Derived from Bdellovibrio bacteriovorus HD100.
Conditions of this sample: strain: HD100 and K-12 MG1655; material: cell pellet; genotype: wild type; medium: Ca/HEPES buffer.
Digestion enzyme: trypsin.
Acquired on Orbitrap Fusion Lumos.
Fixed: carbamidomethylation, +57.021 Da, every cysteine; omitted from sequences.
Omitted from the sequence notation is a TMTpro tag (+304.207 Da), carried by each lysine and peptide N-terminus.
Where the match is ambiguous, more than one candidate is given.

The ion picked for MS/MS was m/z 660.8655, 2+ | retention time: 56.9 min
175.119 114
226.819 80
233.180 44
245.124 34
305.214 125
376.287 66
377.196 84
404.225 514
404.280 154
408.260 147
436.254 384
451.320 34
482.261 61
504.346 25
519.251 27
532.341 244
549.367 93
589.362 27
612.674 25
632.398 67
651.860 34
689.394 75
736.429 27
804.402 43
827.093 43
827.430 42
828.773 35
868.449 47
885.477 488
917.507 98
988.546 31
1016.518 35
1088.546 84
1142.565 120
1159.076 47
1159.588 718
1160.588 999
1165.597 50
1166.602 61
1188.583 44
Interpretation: MPVGIDAASR - 99%
Mods: only the fixed ones | Molecular formula: C50[13C]7H98N14[15N]2O17S | Monoisotopic mass: 1319.7192 Da | Organism: Bdellovibrio bacteriovorus
Fragment ions:
- y1, 175.119
- y2-NH3, 245.124
- intact tag, 305.214
- y4, 404.225
- a1, 408.260
- b1, 436.254
- internal PVGID, 482.261
- y5, 519.251
- prec-H2O^2+, 651.860
- b4, 689.394
- y9-NH3, 868.449
- y9, 885.477
- b6, 917.507
- b7, 988.546